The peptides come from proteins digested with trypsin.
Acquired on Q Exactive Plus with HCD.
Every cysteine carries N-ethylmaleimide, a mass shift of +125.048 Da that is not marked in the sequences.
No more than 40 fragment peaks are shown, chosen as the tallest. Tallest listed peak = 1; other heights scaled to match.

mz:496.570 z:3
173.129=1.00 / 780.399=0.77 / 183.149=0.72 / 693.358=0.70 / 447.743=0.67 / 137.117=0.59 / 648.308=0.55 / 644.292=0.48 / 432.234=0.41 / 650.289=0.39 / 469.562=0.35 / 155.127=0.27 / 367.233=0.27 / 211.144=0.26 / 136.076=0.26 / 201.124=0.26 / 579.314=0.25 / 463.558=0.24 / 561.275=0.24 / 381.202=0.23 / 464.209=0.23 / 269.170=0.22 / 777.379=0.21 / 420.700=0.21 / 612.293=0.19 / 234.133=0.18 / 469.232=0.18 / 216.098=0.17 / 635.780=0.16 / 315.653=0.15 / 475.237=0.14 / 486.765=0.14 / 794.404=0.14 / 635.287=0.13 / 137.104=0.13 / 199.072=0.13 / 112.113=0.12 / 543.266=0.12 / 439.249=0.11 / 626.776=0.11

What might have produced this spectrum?
  SIR[+10.0083]PDNM[+15.9949]SEYNK[+8.0142] (confidence 0.99)

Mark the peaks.
m/z 136.076: immonium Y
m/z 137.117: y1-H2O
m/z 155.127: y1
m/z 173.129: a2
m/z 201.124: b2
m/z 269.170: y2
m/z 315.653: y5-H2O²⁺
m/z 367.233: b3
m/z 420.700: b7²⁺
m/z 432.234: y3
m/z 475.237: parent-CH4SO³⁺
m/z 543.266: y4-H2O
m/z 561.275: y4
m/z 579.314: b5
m/z 612.293: y10-CH4SO²⁺
m/z 635.287: y10-H2O²⁺
m/z 635.780: y10-NH3²⁺
m/z 644.292: y10²⁺
m/z 648.308: y5
m/z 693.358: b6

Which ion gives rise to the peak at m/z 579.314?
The ion b5 gives the peak at m/z 579.314; it corresponds to the first 5 residues (SIRPD), charge 1+.

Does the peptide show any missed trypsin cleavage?
Missed sites: 0.

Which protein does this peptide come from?
Histone deacetylase HDAC1 (HDAC1, Q94517), residues 76 to 87 (other genes whose proteins hold it: 1).

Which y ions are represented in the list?
y1, y2, y3, y4, y5 and y10.